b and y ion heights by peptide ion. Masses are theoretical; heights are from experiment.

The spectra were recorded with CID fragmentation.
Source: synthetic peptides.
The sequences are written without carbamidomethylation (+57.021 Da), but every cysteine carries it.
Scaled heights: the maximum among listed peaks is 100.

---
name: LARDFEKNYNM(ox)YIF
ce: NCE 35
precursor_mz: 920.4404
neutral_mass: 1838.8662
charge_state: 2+
mz: [837.901,732.367,860.462,974.505,1137.569,781.359,603.325,456.257,1251.612,750.329,828.380,1108.513,341.230,699.827,863.898,866.375,980.418,1384.624,626.309,703.312,1237.556,1398.647]
rel_int: [100,50,33,17,17,15,13,11,11,9,9,9,7,7,4,4,4,4,2,2,2,2]
label: ["b13(2+)","b6","b7","b8","b9","b12(2+)","b5","b4","b10","y11(2+)","y12(2+)","y8","b3","b11(2+)","y13(2+)","y6","y7","y10","b10(2+)","y5","y9","b11"]

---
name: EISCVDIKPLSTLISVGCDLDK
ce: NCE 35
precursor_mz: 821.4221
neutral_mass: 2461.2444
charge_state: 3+
mz: [707.303,893.403,1006.487,785.431,806.371,710.871,728.889,650.281,1101.063,1110.566,1158.577,878.482,906.992,937.501,704.292,759.398,879.987,503.747,589.265,654.329,1067.050,672.347,945.471,1044.521,490.251,987.035,1119.571,1307.651,1456.772,262.140,375.224,578.308,828.948,1155.608,1167.108,1242.640,1343.688,447.205,621.824]
rel_int: [100,61,41,28,26,25,22,19,17,17,17,14,14,9,8,8,7,6,6,6,6,5,5,5,4,4,4,3,3,2,2,2,2,2,2,2,2,1,1]
label: ["y6","y8","y9","b14(2+)","y7","y13(2+)","b13(2+)","y5","b20(2+)","y20(2+)","b21(2+)","b16(2+)","b17(2+)","y17(2+)","b6","y14(2+)","y16(2+)","y9(2+)","b5","y12(2+)","y19(2+)","b12(2+)","b8","b19(2+)","y4","y18(2+)","y10","y12","b13","y2","y3","b10(2+)","b15(2+)","b10","y21(2+)","b11","b12","y8(2+)","b11(2+)"]

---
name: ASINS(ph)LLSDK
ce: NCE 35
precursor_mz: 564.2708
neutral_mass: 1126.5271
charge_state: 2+
mz: [349.172,485.236,856.381,528.752,462.256,428.694,742.338,969.465,575.340,262.140,288.174,981.429,386.203,779.370,553.202,272.160,371.673,666.286,866.402,1056.497]
rel_int: [100,81,58,53,46,26,25,18,16,14,14,14,10,9,8,7,7,5,5,2]
label: ["y3","y8(2+)","y7","y9(2+)","y4","y7(2+)","y6","y8","y5","y2","y5(2+)","b9","b4","b7","b5","b3","y6(2+)","b6","b8","y9"]

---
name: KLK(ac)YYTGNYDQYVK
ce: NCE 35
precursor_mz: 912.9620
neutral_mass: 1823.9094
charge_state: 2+
mz: [1250.569,1087.505,1288.621,1413.632,986.458,537.303,738.419,839.466,790.375,575.355,1583.738,1678.811,707.320,412.292,1416.679,1579.743,848.914,652.330,792.372,1173.594,815.393,896.488,1696.822,409.245,929.436,1010.531,708.843,644.814,587.301,505.769,625.788]
rel_int: [100,84,81,79,65,40,37,37,34,30,28,26,25,23,23,23,20,18,18,17,16,15,15,14,14,13,11,6,4,3,3]
label: ["y10","y9","b10","y11","y8","y4","b5","b6","b12(2+)","b4","y12","b13","y11(2+)","b3","b11","b12","y13(2+)","y5","y12(2+)","b9","y6","b7","y13","y3","y7","b8","b11(2+)","b10(2+)","b9(2+)","b8(2+)","y10(2+)"]

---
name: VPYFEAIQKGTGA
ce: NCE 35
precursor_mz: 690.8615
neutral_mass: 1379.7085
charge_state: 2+
mz: [641.327,745.420,874.463,1021.531,674.383,617.827,820.424,561.299,433.241,948.483,636.303,1184.595,646.338,707.340,1076.578,507.260,1133.599,360.192,1234.647,592.801,567.303,511.269,305.146,337.695,1281.647,248.124,538.792,437.735]
rel_int: [100,47,45,41,40,39,39,37,32,30,29,26,19,19,18,15,13,10,8,7,6,5,3,3,3,2,2,1]
label: ["y12(2+)","y8","y9","y10","y7","b11(2+)","b7","y6","y5","b8","b5","y11","b12(2+)","b6","b9","b4","b10","b3","b11","y11(2+)","b10(2+)","y10(2+)","y4","y7(2+)","y12","y3","b9(2+)","y9(2+)"]